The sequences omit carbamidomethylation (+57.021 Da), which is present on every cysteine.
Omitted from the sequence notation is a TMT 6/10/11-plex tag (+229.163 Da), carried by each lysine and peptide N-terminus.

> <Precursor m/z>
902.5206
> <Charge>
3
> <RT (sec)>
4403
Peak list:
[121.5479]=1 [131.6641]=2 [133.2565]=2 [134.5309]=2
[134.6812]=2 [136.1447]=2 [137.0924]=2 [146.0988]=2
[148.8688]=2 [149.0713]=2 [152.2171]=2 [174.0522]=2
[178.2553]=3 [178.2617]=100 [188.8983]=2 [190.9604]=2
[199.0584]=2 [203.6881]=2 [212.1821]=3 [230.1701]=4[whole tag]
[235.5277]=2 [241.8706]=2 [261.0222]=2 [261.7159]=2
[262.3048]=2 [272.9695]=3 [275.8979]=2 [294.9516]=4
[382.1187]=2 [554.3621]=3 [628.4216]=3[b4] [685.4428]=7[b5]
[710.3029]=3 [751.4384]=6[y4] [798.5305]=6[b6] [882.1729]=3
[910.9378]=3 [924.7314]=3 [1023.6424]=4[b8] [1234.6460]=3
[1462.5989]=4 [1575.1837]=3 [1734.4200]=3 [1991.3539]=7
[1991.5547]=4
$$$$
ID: TAILGLPQPLLEVNEHPMFK (confidence 90%)
Monoisotopic mass: 2704.5392 Da | Matched intensity: 13% | Bond coverage: 5 of 19 | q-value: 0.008 | Stretches of unproven order: T1-L4, P7-Q8, P9-H16, P17-K20

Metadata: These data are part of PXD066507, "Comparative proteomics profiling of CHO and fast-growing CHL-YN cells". The sample was obtained from Cricetulus griseus. Conditions of this sample: tmt channels: CHO-K1-IgG cells, CHL-YN-IgG cells, lung tissue (triplicates); fraction: 23. Proteolytic enzyme: trypsin. Fragmentation: HCD; instrument: Orbitrap Fusion Lumos.